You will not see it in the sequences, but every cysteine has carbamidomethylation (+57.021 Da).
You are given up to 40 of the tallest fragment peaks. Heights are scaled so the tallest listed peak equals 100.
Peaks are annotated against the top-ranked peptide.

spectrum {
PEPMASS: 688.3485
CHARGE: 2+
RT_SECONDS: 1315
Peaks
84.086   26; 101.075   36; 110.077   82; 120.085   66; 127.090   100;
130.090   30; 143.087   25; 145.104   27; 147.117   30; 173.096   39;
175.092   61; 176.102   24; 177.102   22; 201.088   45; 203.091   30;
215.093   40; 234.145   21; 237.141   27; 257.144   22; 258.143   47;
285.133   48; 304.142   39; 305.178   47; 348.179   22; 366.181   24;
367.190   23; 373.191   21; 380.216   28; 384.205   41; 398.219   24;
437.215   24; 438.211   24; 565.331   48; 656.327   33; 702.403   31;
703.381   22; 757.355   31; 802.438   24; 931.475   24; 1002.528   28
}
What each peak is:
ion	m/z
y1 +K	147.117
y3 +SA	305.178
y5 +FL	565.331
y6 +H	702.403
b2 +AM	203.091
b3 +T	304.142
y1-NH3	130.090
b7-H2O	656.327
a2	175.092
int EVH-H2O	348.179
int EVH	366.181
int VHF	384.205
imm H	110.077
imm F	120.085
Peptide: AMTAAEVHFLSAK
Probability correct: 99%
Chemical formula: C61H98N16O18S | Precursor error: -10.3 ppm | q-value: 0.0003 | Observed mass: 1374.682 Da

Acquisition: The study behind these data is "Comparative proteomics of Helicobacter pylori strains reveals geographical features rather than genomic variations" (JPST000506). The sample: organism: Helicobacter pylori. The protease used was trypsin.